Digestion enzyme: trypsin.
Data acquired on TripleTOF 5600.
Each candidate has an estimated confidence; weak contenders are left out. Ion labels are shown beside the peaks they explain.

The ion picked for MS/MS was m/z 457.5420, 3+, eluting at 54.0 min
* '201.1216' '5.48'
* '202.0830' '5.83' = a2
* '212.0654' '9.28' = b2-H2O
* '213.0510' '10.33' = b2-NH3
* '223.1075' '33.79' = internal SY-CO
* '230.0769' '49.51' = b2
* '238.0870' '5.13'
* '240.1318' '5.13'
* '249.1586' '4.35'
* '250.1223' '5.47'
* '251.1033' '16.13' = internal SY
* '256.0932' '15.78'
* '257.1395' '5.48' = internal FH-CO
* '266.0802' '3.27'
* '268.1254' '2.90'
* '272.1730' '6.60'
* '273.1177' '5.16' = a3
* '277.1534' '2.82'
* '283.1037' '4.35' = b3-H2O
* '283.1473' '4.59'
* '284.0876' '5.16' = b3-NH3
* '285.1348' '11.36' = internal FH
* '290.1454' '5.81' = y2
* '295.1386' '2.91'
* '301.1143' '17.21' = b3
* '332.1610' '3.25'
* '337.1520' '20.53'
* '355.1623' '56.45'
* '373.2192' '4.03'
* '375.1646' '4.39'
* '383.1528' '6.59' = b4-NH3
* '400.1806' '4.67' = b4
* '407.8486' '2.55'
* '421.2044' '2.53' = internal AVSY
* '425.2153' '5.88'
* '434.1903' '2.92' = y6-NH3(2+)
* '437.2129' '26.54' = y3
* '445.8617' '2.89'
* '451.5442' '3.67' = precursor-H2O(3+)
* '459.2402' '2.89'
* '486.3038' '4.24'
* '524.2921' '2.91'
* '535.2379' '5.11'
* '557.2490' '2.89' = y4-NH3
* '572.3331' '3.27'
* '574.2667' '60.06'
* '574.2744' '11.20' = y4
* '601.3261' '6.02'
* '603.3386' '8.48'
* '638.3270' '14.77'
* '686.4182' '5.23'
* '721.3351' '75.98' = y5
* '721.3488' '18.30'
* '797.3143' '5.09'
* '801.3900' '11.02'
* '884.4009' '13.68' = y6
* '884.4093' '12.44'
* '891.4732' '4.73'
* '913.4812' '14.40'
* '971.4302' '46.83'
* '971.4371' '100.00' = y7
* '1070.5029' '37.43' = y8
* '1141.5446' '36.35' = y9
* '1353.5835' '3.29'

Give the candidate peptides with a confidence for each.
1. DNAVSYFHFDR (confidence 0.99)